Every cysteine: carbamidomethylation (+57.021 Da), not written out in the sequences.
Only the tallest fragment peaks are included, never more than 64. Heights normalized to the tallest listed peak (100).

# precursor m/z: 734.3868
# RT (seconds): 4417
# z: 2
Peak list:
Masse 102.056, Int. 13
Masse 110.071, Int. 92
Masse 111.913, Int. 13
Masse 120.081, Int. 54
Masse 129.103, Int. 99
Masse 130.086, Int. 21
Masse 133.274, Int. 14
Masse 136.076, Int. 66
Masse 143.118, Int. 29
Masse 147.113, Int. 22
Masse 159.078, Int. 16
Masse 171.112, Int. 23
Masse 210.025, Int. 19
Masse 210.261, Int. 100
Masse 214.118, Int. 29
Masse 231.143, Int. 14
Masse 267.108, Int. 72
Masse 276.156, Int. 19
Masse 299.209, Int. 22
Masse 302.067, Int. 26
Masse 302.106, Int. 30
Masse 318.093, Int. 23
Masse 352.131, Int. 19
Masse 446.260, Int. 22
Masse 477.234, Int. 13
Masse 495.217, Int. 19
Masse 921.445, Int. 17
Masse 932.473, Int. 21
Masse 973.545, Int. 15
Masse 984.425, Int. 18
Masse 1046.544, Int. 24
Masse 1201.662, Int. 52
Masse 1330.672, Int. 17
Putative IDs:
#1 HEEVTELALGLEK (confidence 0.90)
Formula: C64H106N16O23 | Calculated mass: 1466.7617 Da | Precursor mass error: -1.8 ppm | Neutral mass: 1466.759 Da | Residues the ladder does not order: H1-E2, E3-V4, T5-L9, G10-L11
Peak labels:
102.056 → imm(E)
110.071 → imm(H)
129.103 → y1-H2O
130.086 → y1-NH3
147.113 → y1
267.108 → b2
276.156 → y2
446.260 → y4
495.217 → b4
973.545 → y9
1201.662 → y11

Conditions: organism=Arabidopsis thaliana. Enzyme: trypsin. Instrument: Q Exactive HF; fragmentation: HCD.